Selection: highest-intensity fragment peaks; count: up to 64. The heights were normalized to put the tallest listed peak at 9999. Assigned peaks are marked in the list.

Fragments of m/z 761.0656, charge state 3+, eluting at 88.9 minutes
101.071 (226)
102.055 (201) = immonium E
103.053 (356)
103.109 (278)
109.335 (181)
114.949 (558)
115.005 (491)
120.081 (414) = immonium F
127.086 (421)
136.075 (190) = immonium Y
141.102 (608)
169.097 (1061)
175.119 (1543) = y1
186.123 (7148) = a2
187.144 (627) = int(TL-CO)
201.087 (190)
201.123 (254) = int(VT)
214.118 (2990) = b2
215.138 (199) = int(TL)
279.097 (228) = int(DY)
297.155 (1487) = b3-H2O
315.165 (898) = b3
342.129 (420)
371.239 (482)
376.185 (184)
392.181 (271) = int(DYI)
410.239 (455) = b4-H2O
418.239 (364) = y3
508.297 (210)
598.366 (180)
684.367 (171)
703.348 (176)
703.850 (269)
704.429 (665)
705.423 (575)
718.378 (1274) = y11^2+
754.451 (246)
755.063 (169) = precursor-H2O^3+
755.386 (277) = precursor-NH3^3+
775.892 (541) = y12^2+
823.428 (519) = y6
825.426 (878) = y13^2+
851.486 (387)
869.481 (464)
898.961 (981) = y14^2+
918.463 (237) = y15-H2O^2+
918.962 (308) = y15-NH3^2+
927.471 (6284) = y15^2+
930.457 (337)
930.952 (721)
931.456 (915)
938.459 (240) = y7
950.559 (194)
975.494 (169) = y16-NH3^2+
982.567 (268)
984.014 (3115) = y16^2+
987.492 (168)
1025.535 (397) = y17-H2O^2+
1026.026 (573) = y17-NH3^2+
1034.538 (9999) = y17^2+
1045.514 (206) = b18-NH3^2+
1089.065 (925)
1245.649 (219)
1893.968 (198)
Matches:
  NVTLGFVDLLRDDYIEKDR (prob. 0.99)
Monoisotopic mass: 2280.1750 Da | Matched intensity: 77% | Backbone bonds with an ion: 11 of 18 | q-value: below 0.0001

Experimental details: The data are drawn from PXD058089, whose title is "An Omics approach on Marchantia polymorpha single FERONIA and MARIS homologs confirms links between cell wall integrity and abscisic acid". organism=Marchantia polymorpha. Sample details: run type: fraction series; material: thallus with rhizoids; pooled conditions: Tak-1, Tak-2, Mpfer-1, Mpmri-1; extract: strong cation exchange fractionation; fraction: SCX fraction 8. Digestion enzyme: trypsin. Fragmentation was carried out by HCD, with Q Exactive Plus as the instrument.